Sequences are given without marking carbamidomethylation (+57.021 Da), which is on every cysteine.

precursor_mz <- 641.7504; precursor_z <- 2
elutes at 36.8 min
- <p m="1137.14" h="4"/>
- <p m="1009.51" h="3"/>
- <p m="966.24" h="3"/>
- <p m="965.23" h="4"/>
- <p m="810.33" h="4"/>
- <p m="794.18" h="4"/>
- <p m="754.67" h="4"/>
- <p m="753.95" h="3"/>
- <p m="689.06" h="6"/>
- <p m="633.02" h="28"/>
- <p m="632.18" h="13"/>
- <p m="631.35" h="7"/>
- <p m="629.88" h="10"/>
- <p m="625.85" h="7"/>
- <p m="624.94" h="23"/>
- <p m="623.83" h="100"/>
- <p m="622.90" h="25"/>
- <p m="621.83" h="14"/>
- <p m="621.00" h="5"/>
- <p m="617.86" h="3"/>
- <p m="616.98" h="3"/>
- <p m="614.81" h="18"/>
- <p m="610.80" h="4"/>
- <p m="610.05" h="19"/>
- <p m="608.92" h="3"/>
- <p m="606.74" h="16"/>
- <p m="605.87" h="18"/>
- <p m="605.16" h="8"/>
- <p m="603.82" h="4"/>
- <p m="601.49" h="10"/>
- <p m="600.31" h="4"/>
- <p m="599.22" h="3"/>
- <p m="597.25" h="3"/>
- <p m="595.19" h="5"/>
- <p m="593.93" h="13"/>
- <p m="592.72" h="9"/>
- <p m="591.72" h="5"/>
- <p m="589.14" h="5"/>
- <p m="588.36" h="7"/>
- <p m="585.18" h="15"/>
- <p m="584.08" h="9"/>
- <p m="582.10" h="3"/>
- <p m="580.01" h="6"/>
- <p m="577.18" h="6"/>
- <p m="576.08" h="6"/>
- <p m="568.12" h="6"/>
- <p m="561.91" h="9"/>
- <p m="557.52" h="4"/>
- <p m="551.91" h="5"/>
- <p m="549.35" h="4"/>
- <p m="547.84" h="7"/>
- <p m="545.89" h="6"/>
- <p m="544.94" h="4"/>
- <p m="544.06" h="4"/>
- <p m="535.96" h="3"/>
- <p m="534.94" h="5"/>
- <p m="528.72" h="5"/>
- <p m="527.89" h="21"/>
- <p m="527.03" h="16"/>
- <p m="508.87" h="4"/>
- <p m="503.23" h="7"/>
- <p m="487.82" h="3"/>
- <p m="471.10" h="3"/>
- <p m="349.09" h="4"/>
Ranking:
* (ac)-ACSQCMNAGNK (confidence 90%)
Calculated mass: 1281.4900 Da
Mass error: -2.9 ppm
Share of listed intensity explained: 14%
Bond coverage: 5 of 10
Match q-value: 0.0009
Source protein: fumarate hydratase (PIBRA_LOCUS1845, A0A9P0SYX4)
Order taken from the database: S3-Q4, C5-M6, N7-A8, G9-K11
Peaks accounted for:
- <p m="1137.14" h="4"/> ?
- <p m="1009.51" h="3"/> y9
- <p m="966.24" h="3"/> ?
- <p m="965.23" h="4"/> b8
- <p m="810.33" h="4"/> ?
- <p m="794.18" h="4"/> y7
- <p m="754.67" h="4"/> ?
- <p m="753.95" h="3"/> ?
- <p m="689.06" h="6"/> ?
- <p m="633.02" h="28"/> precursor-H2O 2+
- <p m="632.18" h="13"/> b5-NH3
- <p m="631.35" h="7"/> b5-H2O
- <p m="629.88" h="10"/> ?
- <p m="625.85" h="7"/> ?
- <p m="624.94" h="23"/> ?
- <p m="623.83" h="100"/> ?
- <p m="622.90" h="25"/> ?
- <p m="621.83" h="14"/> ?
- <p m="621.00" h="5"/> ?
- <p m="617.86" h="3"/> ?
- <p m="616.98" h="3"/> ?
- <p m="614.81" h="18"/> ?
- <p m="610.80" h="4"/> ?
- <p m="610.05" h="19"/> ?
- <p m="608.92" h="3"/> ?
- <p m="606.74" h="16"/> ?
- <p m="605.87" h="18"/> ?
- <p m="605.16" h="8"/> ?
- <p m="603.82" h="4"/> ?
- <p m="601.49" h="10"/> ?
- <p m="600.31" h="4"/> ?
- <p m="599.22" h="3"/> ?
- <p m="597.25" h="3"/> ?
- <p m="595.19" h="5"/> ?
- <p m="593.93" h="13"/> ?
- <p m="592.72" h="9"/> ?
- <p m="591.72" h="5"/> ?
- <p m="589.14" h="5"/> ?
- <p m="588.36" h="7"/> ?
- <p m="585.18" h="15"/> y10 2+
- <p m="584.08" h="9"/> ?
- <p m="582.10" h="3"/> ?
- <p m="580.01" h="6"/> ?
- <p m="577.18" h="6"/> ?
- <p m="576.08" h="6"/> ?
- <p m="568.12" h="6"/> ?
- <p m="561.91" h="9"/> ?
- <p m="557.52" h="4"/> ?
- <p m="551.91" h="5"/> ?
- <p m="549.35" h="4"/> ?
- <p m="547.84" h="7"/> ?
- <p m="545.89" h="6"/> ?
- <p m="544.94" h="4"/> ?
- <p m="544.06" h="4"/> ?
- <p m="535.96" h="3"/> ?
- <p m="534.94" h="5"/> ?
- <p m="528.72" h="5"/> ?
- <p m="527.89" h="21"/> ?
- <p m="527.03" h="16"/> ?
- <p m="508.87" h="4"/> ?
- <p m="503.23" h="7"/> y5
- <p m="487.82" h="3"/> ?
- <p m="471.10" h="3"/> b4-H2O
- <p m="349.09" h="4"/> ?

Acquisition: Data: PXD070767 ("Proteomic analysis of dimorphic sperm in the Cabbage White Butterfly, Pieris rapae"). Species: Pieris rapae rapae. Experimental condition: health: wild-caught adult male. Cleavage enzyme: trypsin. Tandem mass spectra were obtained on Orbitrap Fusion Lumos by means of CID fragmentation. MS2 resolution: low (0.5 m/z tolerance).